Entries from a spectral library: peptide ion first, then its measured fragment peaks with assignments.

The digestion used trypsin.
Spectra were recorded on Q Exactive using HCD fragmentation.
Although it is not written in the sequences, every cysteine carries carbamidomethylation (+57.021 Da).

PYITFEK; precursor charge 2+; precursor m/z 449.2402
120.081 ; intensité 26 F immonium
129.102 ; intensité 33 y(1)-H2O
130.086 ; intensité 24 y(1)-NH3
136.075 ; intensité 27 Y immonium
140.390 ; intensité 2
147.113 ; intensité 30 y(1)
149.045 ; intensité 5
167.055 ; intensité 10
168.055 ; intensité 4
169.050 ; intensité 9
175.118 ; intensité 4
187.143 ; intensité 2 internal IT-CO
197.129 ; intensité 4 internal IT-H2O
209.265 ; intensité 3
210.184 ; intensité 3
215.139 ; intensité 6 internal IT
221.128 ; intensité 13 internal TF-CO
223.064 ; intensité 6
225.041 ; intensité 4
225.063 ; intensité 4
227.040 ; intensité 5
227.211 ; intensité 4
231.113 ; intensité 3 internal TF-H2O
233.128 ; intensité 100 a(2)
240.134 ; intensité 10
249.123 ; intensité 23 internal TF
249.159 ; intensité 11 internal YI-CO
258.145 ; intensité 24 y(2)-H2O
261.123 ; intensité 45 b(2)
261.152 ; intensité 3
276.155 ; intensité 26 y(2)
277.118 ; intensité 8 internal FE
277.155 ; intensité 11 internal YI
301.901 ; intensité 2
343.017 ; intensité 3
344.197 ; intensité 12
346.993 ; intensité 3
355.617 ; intensité 2
359.028 ; intensité 7
360.193 ; intensité 11 internal YIT-H2O
361.026 ; intensité 54
363.023 ; intensité 51
374.208 ; intensité 6 b(3)
378.156 ; intensité 8
378.203 ; intensité 6 internal YIT
400.252 ; intensité 3
415.033 ; intensité 2
423.223 ; intensité 29 y(3)
431.088 ; intensité 5
457.241 ; intensité 5 b(4)-H2O
463.254 ; intensité 2
471.224 ; intensité 2
475.256 ; intensité 5 b(4)
479.266 ; intensité 2
491.247 ; intensité 3 internal ITFE
506.260 ; intensité 4 y(4)-H2O
507.260 ; intensité 6
524.271 ; intensité 41 y(4)
549.310 ; intensité 3
570.332 ; intensité 4
619.345 ; intensité 5 y(5)-H2O
637.355 ; intensité 38 y(5)
654.310 ; intensité 2
800.416 ; intensité 32 y(6)
Est. probability: 0.99

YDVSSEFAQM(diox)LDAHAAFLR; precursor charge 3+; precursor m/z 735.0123
110.071 ; intensité 8 H immonium
119.049 ; intensité 6
120.081 ; intensité 25 F immonium
129.102 ; intensité 7
136.076 ; intensité 100 Y immonium
157.061 ; intensité 10
159.091 ; intensité 14
159.114 ; intensité 5 internal VS-CO
175.119 ; intensité 27 y(1)
183.076 ; intensité 4
187.108 ; intensité 18 internal VS
188.071 ; intensité 13
195.099 ; intensité 8
200.103 ; intensité 6 internal AQ
200.139 ; intensité 7
205.096 ; intensité 7
207.112 ; intensité 6
215.102 ; intensité 5 internal DV
215.141 ; intensité 5
216.097 ; intensité 4
217.081 ; intensité 15 internal SE
219.113 ; intensité 6 internal FA
228.134 ; intensité 5
233.091 ; intensité 24
251.102 ; intensité 44 a(2)
279.065 ; intensité 6
279.097 ; intensité 88 b(2)
286.102 ; intensité 14 internal SSE-H2O
288.202 ; intensité 17 y(2)
292.096 ; intensité 5 internal QM(diox)
302.134 ; intensité 7 internal DVS
304.112 ; intensité 14 internal SSE
360.152 ; intensité 5 b(3)-H2O
363.133 ; intensité 9 internal AQM(diox)
364.145 ; intensité 7
378.165 ; intensité 10 b(3)
435.158 ; intensité 5
435.272 ; intensité 14 y(3)
447.186 ; intensité 6 b(4)-H2O
506.305 ; intensité 26 y(4)
577.344 ; intensité 32 y(5)
588.793 ; intensité 8 y(10)^2+
589.773 ; intensité 5
643.815 ; intensité 11 y(11)-H2O^2+
644.312 ; intensité 28 y(11)-NH3^2+
663.264 ; intensité 5 b(6)-H2O
670.819 ; intensité 6
688.339 ; intensité 20 y(12)^2+
714.402 ; intensité 31 y(6)
761.876 ; intensité 18 y(13)^2+
762.379 ; intensité 20 y(13)^2+ isotope
785.446 ; intensité 39 y(7)
786.434 ; intensité 15
826.400 ; intensité 8 y(14)^2+
869.914 ; intensité 10 y(15)^2+
885.479 ; intensité 8
900.463 ; intensité 37 y(8)
913.424 ; intensité 15 y(16)^2+
1013.556 ; intensité 25 y(9)
1015.539 ; intensité 6
1176.580 ; intensité 35 y(10)
1287.614 ; intensité 11 y(11)-NH3
1304.626 ; intensité 17 y(11)
1375.658 ; intensité 17 y(12)
Est. probability: 0.90